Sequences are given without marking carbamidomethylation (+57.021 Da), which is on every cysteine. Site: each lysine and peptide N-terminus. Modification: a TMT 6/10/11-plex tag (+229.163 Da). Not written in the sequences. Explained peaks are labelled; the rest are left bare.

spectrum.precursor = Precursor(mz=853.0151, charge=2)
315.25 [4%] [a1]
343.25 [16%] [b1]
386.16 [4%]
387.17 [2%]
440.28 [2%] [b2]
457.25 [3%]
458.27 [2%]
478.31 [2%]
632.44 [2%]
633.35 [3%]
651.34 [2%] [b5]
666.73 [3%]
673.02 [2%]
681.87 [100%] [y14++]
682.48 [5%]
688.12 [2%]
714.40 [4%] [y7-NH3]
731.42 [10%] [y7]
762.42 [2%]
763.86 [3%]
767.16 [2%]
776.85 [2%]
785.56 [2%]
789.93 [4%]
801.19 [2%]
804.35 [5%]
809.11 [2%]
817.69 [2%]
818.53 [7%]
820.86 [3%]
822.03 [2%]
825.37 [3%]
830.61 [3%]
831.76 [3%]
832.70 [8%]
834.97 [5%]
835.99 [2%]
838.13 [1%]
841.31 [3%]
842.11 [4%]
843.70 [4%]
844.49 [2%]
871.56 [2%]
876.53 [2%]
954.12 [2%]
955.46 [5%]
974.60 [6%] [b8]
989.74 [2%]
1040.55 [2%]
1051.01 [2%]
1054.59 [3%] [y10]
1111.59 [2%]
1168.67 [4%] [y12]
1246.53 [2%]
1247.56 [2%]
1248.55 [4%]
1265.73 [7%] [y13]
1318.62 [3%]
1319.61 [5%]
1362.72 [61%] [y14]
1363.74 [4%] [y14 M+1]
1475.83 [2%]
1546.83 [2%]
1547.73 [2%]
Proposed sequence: LPPGGPLLPSASLTR (0.99)
Mods: only the fixed ones; Theoretical neutral mass: 1704.0137 Da; Mass error: +1.1 ppm; Intensity explained: 61%; Cleavages seen: 5 of 14; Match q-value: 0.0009; Organism: Homo sapiens; Order not shown by the fragments: P6-L8, P9-R15

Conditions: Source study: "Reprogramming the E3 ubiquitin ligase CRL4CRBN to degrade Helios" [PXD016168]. The sample under study is from Homo sapiens. Sample details: run type: fraction series; strain: Jurkat; material: cells; health: T-cell acute lymphoblastic leukemia cell line; time: 4 hours; tmt channels: vehicle (DMSO) x3, ALV1 1 µM, ALV2 1 µM; fraction: 4. Enzyme used for proteolysis: trypsin. Mass spectrometer: Orbitrap Fusion Lumos. Fragmentation method: CID. MS2 resolution: low (0.5 m/z tolerance).